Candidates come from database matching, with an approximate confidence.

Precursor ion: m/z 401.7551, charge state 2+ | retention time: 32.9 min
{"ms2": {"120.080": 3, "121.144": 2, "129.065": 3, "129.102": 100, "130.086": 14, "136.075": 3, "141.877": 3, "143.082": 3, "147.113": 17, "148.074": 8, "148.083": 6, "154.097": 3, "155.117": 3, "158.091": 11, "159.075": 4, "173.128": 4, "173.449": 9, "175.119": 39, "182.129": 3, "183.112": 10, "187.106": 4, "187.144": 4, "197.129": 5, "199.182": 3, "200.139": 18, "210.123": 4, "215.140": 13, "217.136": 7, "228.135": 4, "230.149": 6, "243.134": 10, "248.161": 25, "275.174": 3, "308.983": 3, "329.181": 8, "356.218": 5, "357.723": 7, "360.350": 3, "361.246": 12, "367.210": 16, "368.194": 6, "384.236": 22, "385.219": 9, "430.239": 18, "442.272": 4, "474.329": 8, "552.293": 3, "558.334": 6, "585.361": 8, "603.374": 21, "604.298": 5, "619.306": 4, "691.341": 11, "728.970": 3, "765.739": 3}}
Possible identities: {"AKEILTK": 0.80}
Precursor neutral mass: 801.496 Da
Assignments:
  129.10 y1-18
  248.16 y2
  603.37 y5
  200.14 b2
  147.11 y1
  130.09 y1-17
  361.25 y3
  183.11 b2-17
  474.33 y4
  585.36 y5-18
  329.18 b3
  357.72 y6-17^2
  230.15 y2-18
  356.22 EIL internal
  442.27 b4
  182.13 b2-18

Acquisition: Sample source (organism): Homo sapiens. The study asks how the antiviral protein viperin affects cholesterol biosynthesis and which proteins it binds. FLAG-tagged viperin or empty vector was expressed in HEK293T cells, and anti-FLAG immunoprecipitates were analysed by label-free proteomics in triplicate to define the viperin interactome. Recorded for this sample: strain: HEK293T; material: cells; genotype: 3x-FLAG empty vector; treatment: anti-FLAG pull-down; extract: anti-FLAG immunoprecipitation. The proteins had been digested by trypsin. MS2 spectra: HCD, acquired on Orbitrap Fusion.